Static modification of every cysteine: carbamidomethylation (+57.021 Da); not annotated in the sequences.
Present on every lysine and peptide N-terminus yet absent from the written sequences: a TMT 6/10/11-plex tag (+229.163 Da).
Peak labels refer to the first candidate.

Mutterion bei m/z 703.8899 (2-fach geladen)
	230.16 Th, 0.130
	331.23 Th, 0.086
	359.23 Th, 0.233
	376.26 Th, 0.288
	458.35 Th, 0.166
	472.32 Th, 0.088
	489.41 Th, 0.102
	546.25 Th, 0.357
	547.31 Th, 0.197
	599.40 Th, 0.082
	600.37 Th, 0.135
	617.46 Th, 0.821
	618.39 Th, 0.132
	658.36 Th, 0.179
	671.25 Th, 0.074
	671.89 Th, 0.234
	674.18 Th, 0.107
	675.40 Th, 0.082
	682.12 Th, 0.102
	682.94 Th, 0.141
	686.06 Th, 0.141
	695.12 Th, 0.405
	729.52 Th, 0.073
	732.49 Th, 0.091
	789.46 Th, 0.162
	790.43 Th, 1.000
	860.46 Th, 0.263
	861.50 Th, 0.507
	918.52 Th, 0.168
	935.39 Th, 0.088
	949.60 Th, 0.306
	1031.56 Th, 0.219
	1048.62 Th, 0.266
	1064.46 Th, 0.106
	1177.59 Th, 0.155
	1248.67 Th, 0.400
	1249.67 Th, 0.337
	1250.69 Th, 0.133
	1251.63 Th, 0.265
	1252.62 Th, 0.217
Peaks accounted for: a1 (331.23) | b1 (359.23) | y1 (376.26) | b2 (458.35) | y2-NH3 (472.32) | y2 (489.41) | y3-H2O (599.40) | b3-H2O (600.37) | y3 (617.46) | b3 (618.39) | b4 (675.40) | precursor-H2O++ (695.12) | y4 (732.49) | y5 (789.46) | b5 (790.43) | b6 (918.52) | y6 (949.60) | b7 (1031.56) | y7 (1048.62)
Suggested sequence: EVCGDQIK [near certain]
Mods: only the fixed ones
Molecular formula: C54[13C]8H105N13[15N]2O19S
Monoisotopic mass: 1405.7641 Da
Intensity explained: 53%
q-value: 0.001
Organism: Homo sapiens
Residues whose order the peaks leave open: none

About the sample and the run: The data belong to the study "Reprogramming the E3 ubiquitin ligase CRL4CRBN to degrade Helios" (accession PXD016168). The biological material was derived from Homo sapiens. Conditions of this sample: run type: fraction series; strain: Jurkat; material: cells; health: T-cell acute lymphoblastic leukemia cell line; time: 4 hours; tmt channels: vehicle (DMSO) x3, ALV1 1 µM, ALV2 1 µM; fraction: 24. Protease: trypsin. How were the spectra acquired? On Orbitrap Fusion Lumos, using CID. MS2 resolution: low (0.5 m/z tolerance).